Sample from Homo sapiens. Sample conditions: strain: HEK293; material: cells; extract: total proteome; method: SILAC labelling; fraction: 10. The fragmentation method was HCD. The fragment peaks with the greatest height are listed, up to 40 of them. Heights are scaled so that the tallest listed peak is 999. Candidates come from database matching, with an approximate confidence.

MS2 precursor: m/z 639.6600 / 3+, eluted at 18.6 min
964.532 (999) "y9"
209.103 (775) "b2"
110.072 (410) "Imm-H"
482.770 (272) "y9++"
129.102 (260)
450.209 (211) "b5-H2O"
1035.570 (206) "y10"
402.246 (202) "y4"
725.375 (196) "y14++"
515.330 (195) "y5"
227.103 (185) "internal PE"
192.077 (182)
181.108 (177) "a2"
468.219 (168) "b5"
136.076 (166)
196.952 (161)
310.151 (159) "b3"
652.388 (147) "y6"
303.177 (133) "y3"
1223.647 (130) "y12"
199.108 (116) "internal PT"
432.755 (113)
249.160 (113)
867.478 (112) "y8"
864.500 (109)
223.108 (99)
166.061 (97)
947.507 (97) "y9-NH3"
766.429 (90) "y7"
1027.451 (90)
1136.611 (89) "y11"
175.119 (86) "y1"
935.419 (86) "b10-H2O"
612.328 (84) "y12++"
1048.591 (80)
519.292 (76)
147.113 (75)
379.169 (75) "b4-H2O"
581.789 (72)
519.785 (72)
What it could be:
  AHTSAPESTAPTNHLVAGR [99%]
Molecular formula: C80H129N27O28 | Calculated mass: 1915.9500 Da | Error: +4.2 ppm | Matched intensity: 75% | Backbone bonds with an ion: 14 of 18 | Protein: Transforming acidic coiled-coil-containing protein 3 (TACC3, Q9Y6A5) | Measured neutral mass: 1915.958 Da | Stretches of unproven order: A1-H2, S4-A5, P6-E7, A17-G18